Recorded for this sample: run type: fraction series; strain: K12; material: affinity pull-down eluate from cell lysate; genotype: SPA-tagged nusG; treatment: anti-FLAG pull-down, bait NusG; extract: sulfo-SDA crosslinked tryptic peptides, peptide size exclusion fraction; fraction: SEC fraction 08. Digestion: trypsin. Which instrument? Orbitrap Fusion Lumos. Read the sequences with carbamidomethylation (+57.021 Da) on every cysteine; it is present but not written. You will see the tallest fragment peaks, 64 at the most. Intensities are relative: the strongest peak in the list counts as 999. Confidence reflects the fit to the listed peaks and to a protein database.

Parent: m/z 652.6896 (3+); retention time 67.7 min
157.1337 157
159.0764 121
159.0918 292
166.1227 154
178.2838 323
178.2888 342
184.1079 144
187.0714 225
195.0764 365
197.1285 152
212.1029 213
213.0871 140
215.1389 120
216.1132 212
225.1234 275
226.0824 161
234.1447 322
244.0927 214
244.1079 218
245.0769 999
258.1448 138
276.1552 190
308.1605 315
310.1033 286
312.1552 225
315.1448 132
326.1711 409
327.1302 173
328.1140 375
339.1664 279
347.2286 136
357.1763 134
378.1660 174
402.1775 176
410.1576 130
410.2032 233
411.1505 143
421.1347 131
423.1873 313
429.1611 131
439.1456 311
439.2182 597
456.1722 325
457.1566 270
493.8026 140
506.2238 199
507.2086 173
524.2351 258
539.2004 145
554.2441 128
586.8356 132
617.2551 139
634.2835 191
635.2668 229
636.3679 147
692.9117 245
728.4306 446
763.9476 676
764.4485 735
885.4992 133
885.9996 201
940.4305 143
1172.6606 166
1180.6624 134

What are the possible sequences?
GEGWAAIVADLRGEALLSK (very strong)

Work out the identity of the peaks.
[(764.4485, "y15++ isotope"), (763.9476, "y15++"), (728.4306, "y14++"), (234.1447, "y2+"), (159.0918, "immonium W"), (692.9117, "y13++"), (187.0714, "b2+"), (244.0927, "b3+"), (885.9996, "y17++ isotope"), (1172.6606, "y11+"), (226.0824, "b3-H2O+"), (636.3679, "y12++"), (493.8026, "y9++"), (347.2286, "y3+"), (885.4992, "y17++"), (586.8356, "y11++"), (315.1448, "internal-GWA"), (159.0764, "a2+")]

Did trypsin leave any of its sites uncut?
The number of missed sites is 1: after R12.

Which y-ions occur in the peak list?
y2, y3, y9, y11, y12, y13, y14, y15 and y17.

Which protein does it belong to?
Ancillary SecYEG translocon subunit (yfgM, P76576), residues 153 to 171.

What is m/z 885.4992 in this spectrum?
The ion observed at m/z 885.4992 is y17++. It represents the last 17 residues (GWAAIVADLRGEALLSK), charge 2+.